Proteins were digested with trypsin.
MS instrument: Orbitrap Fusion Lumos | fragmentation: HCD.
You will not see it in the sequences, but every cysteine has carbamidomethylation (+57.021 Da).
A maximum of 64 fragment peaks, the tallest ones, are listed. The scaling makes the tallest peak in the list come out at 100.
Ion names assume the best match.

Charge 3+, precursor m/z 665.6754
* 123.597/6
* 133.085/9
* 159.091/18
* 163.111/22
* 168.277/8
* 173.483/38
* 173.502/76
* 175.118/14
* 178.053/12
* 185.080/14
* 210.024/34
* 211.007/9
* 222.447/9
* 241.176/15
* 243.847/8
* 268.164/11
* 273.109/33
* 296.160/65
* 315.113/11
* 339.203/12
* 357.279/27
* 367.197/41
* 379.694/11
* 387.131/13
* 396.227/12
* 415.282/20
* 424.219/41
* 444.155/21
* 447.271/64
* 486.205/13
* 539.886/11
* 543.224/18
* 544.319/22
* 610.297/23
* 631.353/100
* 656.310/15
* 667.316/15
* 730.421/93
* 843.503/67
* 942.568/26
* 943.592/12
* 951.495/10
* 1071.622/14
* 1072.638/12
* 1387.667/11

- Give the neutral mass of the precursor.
  From (m/z − 1.00728) × 3 we get 1994.004 Da.

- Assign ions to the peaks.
  175.118 y1 +R; 544.319 y5; 631.353 y6 +S; 730.421 y7 +V; 843.503 y8 +L; 942.568 y9 +V; 1071.622 y10 +E; 296.160 b3 +[-17.0265]-QLA; 367.197 b4 +A; 424.219 b5 +G; 610.297 b6 +W; 667.316 b7 +G; 268.164 a3; 339.203 a4; 315.113 int GPC; 387.131 int PCE; 444.155 int GPCE; 159.091 immonium W

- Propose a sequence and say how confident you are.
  {"[-17.0265]-QLAAGWGPCEVLVSNALAR": "99%"}

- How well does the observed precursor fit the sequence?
  Expected m/z 665.6754; deviation 0.0 ppm.

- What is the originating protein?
  Lysosomal alpha-mannosidase (Man2b1, O09159), residues 464 to 482.

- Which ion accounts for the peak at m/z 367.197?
  m/z 367.197 represents b4, namely the first 4 residues (QLAA), charge 1+.

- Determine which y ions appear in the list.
  y1, y5, y6, y7, y8, y9 and y10.